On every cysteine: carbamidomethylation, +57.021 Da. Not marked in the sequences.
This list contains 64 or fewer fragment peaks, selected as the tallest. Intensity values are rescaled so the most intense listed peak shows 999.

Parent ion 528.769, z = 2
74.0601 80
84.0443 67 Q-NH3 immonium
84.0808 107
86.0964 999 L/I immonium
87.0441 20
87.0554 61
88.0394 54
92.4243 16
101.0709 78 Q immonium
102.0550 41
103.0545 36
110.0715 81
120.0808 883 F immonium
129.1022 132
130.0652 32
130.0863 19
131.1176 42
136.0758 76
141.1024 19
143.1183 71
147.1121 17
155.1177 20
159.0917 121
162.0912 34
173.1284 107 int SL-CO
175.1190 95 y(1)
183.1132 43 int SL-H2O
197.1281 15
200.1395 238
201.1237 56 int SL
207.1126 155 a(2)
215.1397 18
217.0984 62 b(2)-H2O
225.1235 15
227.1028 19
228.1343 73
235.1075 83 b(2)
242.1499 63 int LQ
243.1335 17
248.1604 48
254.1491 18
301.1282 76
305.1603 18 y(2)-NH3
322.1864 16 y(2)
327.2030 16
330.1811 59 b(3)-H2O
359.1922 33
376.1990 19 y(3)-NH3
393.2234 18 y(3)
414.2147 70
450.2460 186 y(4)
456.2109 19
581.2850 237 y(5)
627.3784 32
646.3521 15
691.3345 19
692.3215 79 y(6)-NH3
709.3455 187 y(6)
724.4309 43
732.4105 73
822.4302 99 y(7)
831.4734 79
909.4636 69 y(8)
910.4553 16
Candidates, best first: {"FSLQMGAFR": "very high, 99%"}
Modifications: none
Elemental formula: C48H73N13O12S
Matched intensity: 64%
Source protein: Endolytic peptidoglycan transglycosylase RlpA (rlpA, O26091)
Organism: Helicobacter pylori
Order not fixed by the main ion series: none

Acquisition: The sample: organism: Helicobacter pylori. Enzyme: trypsin.